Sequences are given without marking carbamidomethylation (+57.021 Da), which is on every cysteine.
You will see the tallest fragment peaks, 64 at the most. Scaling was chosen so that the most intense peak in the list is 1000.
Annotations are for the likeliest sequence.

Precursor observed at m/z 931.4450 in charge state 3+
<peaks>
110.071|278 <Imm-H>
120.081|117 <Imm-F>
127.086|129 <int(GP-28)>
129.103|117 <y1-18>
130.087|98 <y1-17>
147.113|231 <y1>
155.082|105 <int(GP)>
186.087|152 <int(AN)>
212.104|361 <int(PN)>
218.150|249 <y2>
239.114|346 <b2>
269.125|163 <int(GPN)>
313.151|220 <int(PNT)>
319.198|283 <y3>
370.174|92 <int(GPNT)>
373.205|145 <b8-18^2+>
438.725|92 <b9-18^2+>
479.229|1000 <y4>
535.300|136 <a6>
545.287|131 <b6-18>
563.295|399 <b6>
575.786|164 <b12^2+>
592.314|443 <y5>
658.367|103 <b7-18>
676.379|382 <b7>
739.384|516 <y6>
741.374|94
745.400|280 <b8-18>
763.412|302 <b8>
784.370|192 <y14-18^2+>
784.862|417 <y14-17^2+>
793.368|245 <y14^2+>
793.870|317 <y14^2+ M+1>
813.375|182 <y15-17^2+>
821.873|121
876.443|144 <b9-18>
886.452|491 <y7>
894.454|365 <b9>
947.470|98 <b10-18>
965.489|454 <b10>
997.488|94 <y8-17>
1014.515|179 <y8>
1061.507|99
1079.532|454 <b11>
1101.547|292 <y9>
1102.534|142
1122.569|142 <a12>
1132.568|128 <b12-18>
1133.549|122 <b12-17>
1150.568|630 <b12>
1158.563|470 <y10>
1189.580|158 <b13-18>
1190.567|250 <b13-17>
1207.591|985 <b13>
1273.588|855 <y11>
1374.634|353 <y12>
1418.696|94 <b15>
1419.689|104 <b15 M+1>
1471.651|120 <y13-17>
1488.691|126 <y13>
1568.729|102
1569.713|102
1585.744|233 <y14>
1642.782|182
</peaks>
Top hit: HTGPGILSMANAGPNTN[Deamidated]GSQFFICTAK (prob. 0.99)
Mods: deamidation on N17 | Theoretical neutral mass: 2791.3058 Da | Precursor error: +2.6 ppm | Share of listed intensity explained: 95% | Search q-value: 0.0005 | Protein: Peptidyl-prolyl cis-trans isomerase A (PPIA, P62937) | Residues: 92-118 | Taxon: Homo sapiens | Residues the ladder does not order: H1-T2, G3-I6

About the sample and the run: Species sampled: Homo sapiens. Experimental condition: material: hemodialysis membrane eluate; clinical group: end stage renal disease; treatment: hemodialysis; extract: chaotropic buffer elution; time: day 5; method: Orbitrap Exploris 480 with FAIMS. Digestion protease: trypsin. MS/MS fragmentation: HCD.